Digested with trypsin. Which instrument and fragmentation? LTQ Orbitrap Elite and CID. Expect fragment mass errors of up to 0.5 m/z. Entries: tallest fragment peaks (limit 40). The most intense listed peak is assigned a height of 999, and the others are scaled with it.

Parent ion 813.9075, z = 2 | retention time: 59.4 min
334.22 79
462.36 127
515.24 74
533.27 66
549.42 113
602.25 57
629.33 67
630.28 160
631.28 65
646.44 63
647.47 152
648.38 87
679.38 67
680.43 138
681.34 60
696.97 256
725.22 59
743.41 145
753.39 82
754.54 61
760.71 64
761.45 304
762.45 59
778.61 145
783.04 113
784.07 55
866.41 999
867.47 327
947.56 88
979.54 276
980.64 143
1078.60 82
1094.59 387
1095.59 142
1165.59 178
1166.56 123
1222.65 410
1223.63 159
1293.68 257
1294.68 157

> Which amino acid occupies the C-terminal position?
K (lysine).

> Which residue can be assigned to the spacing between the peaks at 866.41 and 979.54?
The interval measures 113.13 and matches leucine or isoleucine (L/I), residue mass 113.08.

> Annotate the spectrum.
549.42 (y5); 680.43 (y6); 866.41 (y8); 979.54 (y9); 1094.59 (y10); 1222.65 (y12); 1293.68 (y13); 647.47 (y13(2+)); 696.97 (y14(2+)); 334.22 (b3); 533.27 (b6); 648.38 (b7); 761.45 (b8); 947.56 (b10); 1078.60 (b11); 515.24 (b6-18); 630.28 (b7-18); 743.41 (b8-18); 462.36 (y4 or b5); 1165.59 (y11 or b12); 631.28 (b7-18 isotope); 681.34 (y6 isotope); 762.45 (b8 isotope); 867.47 (y8 isotope); 980.64 (y9 isotope); 1095.59 (y10 isotope); 1223.63 (y12 isotope); 1294.68 (y13 isotope)

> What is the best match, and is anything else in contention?
SFVAGADIGEMSTLTK
Confidence: confident
Alternative assignments: none close

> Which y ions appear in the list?
y5, y6, y8, y9, y10, y12, y13 and y14.

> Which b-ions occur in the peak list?
b3, b6, b7, b8, b10 and b11.